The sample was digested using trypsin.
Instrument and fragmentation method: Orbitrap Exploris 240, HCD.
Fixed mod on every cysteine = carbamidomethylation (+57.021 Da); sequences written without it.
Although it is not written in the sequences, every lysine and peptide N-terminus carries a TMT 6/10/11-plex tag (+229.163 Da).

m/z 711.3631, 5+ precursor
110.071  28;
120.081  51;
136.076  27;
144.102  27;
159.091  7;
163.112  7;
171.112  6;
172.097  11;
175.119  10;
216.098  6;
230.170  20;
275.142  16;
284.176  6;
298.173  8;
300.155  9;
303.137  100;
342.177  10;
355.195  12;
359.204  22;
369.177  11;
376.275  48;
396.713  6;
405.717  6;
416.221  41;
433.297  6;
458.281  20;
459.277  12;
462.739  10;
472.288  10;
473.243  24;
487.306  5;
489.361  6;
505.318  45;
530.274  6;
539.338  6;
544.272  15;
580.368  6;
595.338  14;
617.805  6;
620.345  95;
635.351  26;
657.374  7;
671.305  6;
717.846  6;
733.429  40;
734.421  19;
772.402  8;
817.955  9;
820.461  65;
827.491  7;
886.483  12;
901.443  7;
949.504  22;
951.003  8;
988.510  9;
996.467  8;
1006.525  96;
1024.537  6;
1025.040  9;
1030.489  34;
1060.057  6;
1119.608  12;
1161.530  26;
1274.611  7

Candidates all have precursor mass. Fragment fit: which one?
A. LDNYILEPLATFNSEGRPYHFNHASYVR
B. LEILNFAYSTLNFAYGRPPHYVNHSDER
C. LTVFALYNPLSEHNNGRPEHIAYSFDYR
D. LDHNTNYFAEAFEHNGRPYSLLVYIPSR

Which one? D, LDHNTNYFAEAFEHNGRPYSLLVYIPSR. Number of matched b and y ions: 2 for A, 2 for B, 1 for C and 19 for D.

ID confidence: 0.99
Assignments: 110.071 (immonium H), 120.081 (immonium F), 136.076 (immonium Y), 175.119 (y1), 230.170 (whole tag), 298.173 (b3(2+)), 342.177 (y3-NH3), 355.195 (b4(2+)), 359.204 (y3), 396.713 (b5-H2O(2+)), 405.717 (b5(2+)), 458.281 (b2), 462.739 (b6(2+)), 472.288 (y4), 544.272 (b7(2+)), 595.338 (b3), 617.805 (b8(2+)), 635.351 (y5), 717.846 (b10(2+)), 734.421 (y6), 817.955 (y14(2+)), 886.483 (y15(2+)), 951.003 (y16(2+)), 1024.537 (y17(2+)), 1025.040 (y17(2+)+i), 1060.057 (y18(2+))